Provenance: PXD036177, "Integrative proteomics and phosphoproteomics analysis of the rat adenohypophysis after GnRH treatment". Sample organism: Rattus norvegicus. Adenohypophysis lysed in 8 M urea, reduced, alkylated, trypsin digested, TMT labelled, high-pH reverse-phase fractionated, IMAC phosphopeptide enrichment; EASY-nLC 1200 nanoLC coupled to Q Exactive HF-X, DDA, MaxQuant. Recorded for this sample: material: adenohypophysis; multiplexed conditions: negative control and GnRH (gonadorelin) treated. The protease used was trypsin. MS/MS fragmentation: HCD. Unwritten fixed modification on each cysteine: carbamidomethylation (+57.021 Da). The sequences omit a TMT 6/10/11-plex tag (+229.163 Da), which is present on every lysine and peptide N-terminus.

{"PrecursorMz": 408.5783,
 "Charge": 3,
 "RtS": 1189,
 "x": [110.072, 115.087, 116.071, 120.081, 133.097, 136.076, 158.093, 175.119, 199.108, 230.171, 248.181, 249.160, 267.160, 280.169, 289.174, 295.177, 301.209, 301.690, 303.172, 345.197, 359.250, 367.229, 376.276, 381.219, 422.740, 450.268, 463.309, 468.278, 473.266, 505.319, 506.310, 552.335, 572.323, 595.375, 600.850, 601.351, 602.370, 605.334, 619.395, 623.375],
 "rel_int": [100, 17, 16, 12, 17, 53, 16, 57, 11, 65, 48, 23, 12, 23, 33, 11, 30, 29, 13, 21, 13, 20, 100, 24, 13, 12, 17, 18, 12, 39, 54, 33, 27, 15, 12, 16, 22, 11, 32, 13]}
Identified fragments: 110.072 -> immonium H | 120.081 -> immonium F | 158.093 -> y1-NH3 | 175.119 -> y1 | 230.171 -> cleaved tag | 301.690 -> y5-NH3^2 | 303.172 -> b3^2 | 367.229 -> b1 | 450.268 -> b2-H2O | 468.278 -> b2 | 506.310 -> y4 | 602.370 -> y5-NH3 | 605.334 -> b3 | 619.395 -> y5
Possible identities: {"HTHLFALR": 0.98}
Mods: only the fixed ones | Theoretical neutral mass: 1222.7138 Da | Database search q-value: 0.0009 | Measured neutral mass: 1222.713 Da | Order not shown by the fragments: F5-L7